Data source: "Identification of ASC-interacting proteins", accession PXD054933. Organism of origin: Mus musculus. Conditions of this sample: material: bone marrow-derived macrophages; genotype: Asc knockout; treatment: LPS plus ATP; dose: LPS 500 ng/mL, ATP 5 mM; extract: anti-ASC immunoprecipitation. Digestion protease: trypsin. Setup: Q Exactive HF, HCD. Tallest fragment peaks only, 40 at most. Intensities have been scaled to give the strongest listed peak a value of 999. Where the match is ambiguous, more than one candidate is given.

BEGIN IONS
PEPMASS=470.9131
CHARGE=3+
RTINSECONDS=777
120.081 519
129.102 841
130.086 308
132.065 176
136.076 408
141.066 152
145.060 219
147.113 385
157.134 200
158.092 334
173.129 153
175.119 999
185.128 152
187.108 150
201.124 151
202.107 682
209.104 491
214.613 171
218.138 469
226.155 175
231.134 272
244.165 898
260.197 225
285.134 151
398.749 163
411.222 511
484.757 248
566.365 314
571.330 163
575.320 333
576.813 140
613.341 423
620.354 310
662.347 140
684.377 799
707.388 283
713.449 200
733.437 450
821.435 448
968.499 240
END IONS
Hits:
#1 SGNALFHASTLHR - very strong, 99%
Theoretical neutral mass: 1409.7164 Da; Precursor mass error: +0.8 ppm; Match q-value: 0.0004; Stretches of unproven order: A4-L5, S9-H12
Peaks accounted for:
175.12 → y1
613.34 → y5
684.38 → y6
821.44 → y7
411.22 → y7 2+
968.50 → y8
484.76 → y8 2+
576.81 → y10 2+
662.35 → y12 2+
145.06 → b2
158.09 → y1-NH3
120.08 → immonium F